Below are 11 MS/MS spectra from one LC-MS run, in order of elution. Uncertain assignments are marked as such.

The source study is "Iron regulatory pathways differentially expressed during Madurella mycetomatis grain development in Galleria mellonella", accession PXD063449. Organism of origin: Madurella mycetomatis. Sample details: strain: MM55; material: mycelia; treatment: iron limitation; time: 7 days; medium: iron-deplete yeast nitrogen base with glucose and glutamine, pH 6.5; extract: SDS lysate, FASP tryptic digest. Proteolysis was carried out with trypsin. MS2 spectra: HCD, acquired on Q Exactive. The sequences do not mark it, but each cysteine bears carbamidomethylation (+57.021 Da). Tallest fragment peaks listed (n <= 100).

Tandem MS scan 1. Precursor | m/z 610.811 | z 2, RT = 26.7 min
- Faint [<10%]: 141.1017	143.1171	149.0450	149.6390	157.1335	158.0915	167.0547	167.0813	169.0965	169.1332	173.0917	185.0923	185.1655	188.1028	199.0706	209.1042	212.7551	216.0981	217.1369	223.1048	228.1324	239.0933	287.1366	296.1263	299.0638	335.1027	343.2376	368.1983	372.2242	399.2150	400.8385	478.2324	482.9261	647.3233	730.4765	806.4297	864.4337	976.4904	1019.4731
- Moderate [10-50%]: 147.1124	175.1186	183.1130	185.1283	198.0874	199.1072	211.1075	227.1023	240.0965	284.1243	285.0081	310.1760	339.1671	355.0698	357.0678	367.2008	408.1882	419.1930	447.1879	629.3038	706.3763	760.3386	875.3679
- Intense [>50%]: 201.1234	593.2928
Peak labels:
147.11: y1 +K
310.18: y2 +Y
367.20: y3 +G
593.29: y5 +PE
706.38: y6 +L
478.23: y4-18
211.11: b2-18
339.17: b3-18
201.12: a2
284.12: int PEG
287.14: int QSA
447.19: int PEGY
Top candidate: EVQSALPEGYK (99%)

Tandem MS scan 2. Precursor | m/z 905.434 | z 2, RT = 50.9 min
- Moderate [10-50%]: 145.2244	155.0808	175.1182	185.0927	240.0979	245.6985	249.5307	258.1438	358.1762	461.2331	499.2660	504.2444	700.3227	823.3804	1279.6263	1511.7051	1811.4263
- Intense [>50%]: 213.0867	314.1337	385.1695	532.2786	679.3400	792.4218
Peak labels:
461.23: y4
679.34: y6 +FA
792.42: y7 +L
213.09: b2 +PD
314.13: b3 +T
385.17: b4 +A
258.14: y2-18
185.09: a2
Top candidate: PDTAFTQQELFANAEK (90%)

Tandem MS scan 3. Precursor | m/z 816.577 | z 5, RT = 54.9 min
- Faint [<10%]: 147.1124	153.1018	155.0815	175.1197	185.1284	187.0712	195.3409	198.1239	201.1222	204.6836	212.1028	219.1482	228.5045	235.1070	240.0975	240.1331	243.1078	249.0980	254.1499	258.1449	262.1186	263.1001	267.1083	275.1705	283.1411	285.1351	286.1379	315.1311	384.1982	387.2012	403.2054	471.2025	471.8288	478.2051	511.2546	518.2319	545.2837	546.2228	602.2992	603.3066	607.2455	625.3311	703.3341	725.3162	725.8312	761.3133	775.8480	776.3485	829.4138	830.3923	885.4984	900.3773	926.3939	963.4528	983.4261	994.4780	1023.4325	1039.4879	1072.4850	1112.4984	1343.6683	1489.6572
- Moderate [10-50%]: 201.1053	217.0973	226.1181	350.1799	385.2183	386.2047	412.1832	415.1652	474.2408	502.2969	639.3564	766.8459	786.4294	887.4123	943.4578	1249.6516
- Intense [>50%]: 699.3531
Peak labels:
147.11: y1 +K
275.17: y2 +Q
502.30: y4 +VQ
639.36: y5 +H
786.43: y6 +F
885.50: y7 +V
1343.67: y11
829.41: y14^2 +ADK
943.46: y16^2 +PM
263.10: b2 +FD
258.14: y2-17
385.22: y3-18
386.20: y3-17
235.11: a2
283.14: int PQG
286.14: int GEV
315.13: int QGE
412.18: int PQGE
415.17: int PMAD
478.21: int PNEH
607.25: int PNEHE
Top candidate: FDPQGEVFNPNEHEATFMTPMADKENNTVFHVQQK via the M+2 peak (80%) / another sequence or form (20%)

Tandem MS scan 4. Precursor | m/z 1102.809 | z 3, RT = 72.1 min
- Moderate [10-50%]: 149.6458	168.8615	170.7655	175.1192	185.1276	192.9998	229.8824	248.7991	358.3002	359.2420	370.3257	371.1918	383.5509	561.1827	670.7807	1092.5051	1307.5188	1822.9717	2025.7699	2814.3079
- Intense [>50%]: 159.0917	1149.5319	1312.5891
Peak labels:
175.12: y1 +R
359.24: y3 +AL
1092.51: y10
1149.53: y11 +G
1312.59: y12 +Y
1307.52: b11
185.13: int AL
159.09: W immonium
Top candidate: CPGYNNENTAWWDGSQIYGSSEEATEALR via the M+1 peak (60%) / another sequence or form (40%)

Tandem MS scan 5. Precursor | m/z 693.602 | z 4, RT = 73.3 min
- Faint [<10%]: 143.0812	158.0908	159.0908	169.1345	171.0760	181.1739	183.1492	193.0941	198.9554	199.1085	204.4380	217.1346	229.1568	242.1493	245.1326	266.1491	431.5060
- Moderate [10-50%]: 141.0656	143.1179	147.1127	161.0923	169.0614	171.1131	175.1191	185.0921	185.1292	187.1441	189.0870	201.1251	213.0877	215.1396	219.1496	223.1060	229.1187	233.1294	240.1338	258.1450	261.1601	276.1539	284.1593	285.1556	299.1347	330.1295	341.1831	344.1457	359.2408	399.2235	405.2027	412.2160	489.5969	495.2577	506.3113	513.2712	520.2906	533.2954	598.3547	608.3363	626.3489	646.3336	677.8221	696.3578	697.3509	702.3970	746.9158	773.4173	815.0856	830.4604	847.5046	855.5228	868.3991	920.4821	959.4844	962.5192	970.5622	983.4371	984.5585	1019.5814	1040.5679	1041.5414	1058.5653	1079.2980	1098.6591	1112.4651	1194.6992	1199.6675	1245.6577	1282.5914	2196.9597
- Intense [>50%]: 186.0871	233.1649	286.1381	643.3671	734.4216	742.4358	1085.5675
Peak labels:
147.11: y1 +K
276.15: y2 +E
405.20: y3 +E
533.30: y4 +K
696.36: y5 +Y
868.40: y7 +GD
983.44: y8 +D
1112.47: y9 +E
1282.59: y11 +GI
286.14: b3 +DGL
399.22: b4 +I
1058.57: b10
773.42: b15^2
1041.54: b10-17
258.15: a3
Top candidate: DGLIFPDKATIFVAGIEDGDYKEEK via the M+1 peak (98%)

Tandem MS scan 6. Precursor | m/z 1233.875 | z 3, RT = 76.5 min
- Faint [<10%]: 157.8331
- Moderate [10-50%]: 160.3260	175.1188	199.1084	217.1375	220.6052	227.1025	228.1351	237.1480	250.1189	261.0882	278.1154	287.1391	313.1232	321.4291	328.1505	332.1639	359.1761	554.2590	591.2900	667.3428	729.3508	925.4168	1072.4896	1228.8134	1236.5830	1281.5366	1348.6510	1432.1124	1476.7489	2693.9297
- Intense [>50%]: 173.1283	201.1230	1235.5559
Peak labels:
175.12: y1 +R
554.26: y4 +SYE
667.34: y5 +L
925.42: y7 +EE
1072.49: y8 +F
1235.56: y9 +Y
1348.65: y10 +L
1476.75: y11 +K
201.12: b2 +TV
332.16: b3 +M
287.14: y2-17
173.13: a2
199.11: int PE-28
227.10: int PE
228.14: int IN
250.12: int NY-28
278.12: int NY
328.15: int PET
359.18: int MIN
Top candidate: TVMINYNPETMSTDYDCADKLYFEELSYER via the M+2 peak (90%)

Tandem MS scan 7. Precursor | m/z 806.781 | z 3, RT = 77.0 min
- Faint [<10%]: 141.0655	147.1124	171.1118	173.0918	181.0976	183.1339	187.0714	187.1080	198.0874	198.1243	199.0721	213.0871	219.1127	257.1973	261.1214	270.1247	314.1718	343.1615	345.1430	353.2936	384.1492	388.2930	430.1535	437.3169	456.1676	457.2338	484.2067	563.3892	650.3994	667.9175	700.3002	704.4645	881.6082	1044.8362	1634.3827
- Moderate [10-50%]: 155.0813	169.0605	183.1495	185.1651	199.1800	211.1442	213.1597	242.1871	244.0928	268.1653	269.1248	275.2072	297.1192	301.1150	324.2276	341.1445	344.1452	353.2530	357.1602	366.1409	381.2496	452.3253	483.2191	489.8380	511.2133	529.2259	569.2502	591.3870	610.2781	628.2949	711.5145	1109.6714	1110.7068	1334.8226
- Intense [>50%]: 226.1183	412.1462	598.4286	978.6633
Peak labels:
147.11: y1 +K
275.21: y2 +K
388.29: y3 +I
598.43: y5 +PL
711.51: y6 +I
881.61: y8 +GL
978.66: y9 +P
489.84: y9^2
1334.82: y12 +PQM
667.92: y12^2
187.07: b2 +EG
244.09: b3 +G
430.15: b5 +AD
529.23: b6 +V
628.29: b7 +V
257.20: y2-18
169.06: b2-18
297.12: b4-18
412.15: b5-18
511.21: b6-18
610.28: b7-18
155.08: int PG
171.11: int GL
183.15: int IP-28
185.17: int VI-28
198.12: int PQ-28
211.14: int IP
213.09: int DP
213.16: int VI
226.12: int PQ
242.19: int IK
268.17: int PGL
301.12: int GGAD
314.17: int DVV
324.23: int LIP
341.14: int DPQ
343.16: int GADV
344.15: int IDD
357.16: int PQM
381.25: int PGLI
452.33: int PLIK
591.39: int PGLIPL
Top candidate: EGGADVVIIDDPQMPGLIPLIKK (99%)

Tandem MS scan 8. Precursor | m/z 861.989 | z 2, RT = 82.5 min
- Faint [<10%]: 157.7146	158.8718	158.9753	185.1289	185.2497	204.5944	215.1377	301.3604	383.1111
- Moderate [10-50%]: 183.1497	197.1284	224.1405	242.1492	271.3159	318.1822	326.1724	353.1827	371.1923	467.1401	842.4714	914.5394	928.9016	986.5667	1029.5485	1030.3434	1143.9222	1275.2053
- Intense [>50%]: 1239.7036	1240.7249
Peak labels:
914.54: y10
1239.70: y13 +PLD
242.15: b2 +QL
371.19: b3 +E
224.14: b2-18
353.18: b3-18
326.17: int PLD
Top candidate: QLEIPLDTVVAAVGAAR (90%)

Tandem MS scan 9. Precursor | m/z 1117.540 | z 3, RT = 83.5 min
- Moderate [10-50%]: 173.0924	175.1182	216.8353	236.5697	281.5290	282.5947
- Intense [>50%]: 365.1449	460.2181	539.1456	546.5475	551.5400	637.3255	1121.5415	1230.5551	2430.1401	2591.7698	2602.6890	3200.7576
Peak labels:
175.12: y1 +R
637.33: y5
1230.56: y10
460.22: b5
365.14: int GSGY
Top candidate: AIAM(+15.99)GVAIGSGYLYETTFEKEVYSDLYGER via the M+2 peak (60%) / another sequence or form (40%)

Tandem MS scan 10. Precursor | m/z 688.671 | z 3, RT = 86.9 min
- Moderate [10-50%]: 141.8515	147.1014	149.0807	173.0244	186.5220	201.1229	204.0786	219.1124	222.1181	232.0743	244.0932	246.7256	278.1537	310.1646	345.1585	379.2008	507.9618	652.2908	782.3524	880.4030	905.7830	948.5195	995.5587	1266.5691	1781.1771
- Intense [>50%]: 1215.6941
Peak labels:
278.15: y2 +MK
379.20: y3 +T
652.29: y6 +SGE
880.40: y8 +VE
232.07: b2 +CA
345.16: b3 +L
204.08: a2
244.09: int ADG
Top candidate: CALGVADGIVDLVESGETMK (90%)

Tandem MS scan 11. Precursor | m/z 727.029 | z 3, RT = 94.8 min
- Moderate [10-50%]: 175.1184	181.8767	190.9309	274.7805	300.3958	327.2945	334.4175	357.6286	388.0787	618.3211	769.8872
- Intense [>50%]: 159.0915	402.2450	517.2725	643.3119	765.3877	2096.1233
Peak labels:
175.12: y1 +R
402.25: y3 +VQ
517.27: y4 +D
618.32: y5 +T
765.39: y6 +F
643.31: b6
159.09: W immonium
Top candidate: LPVSDMVMSVPAWFTDVQR via the M+1 peak (90%)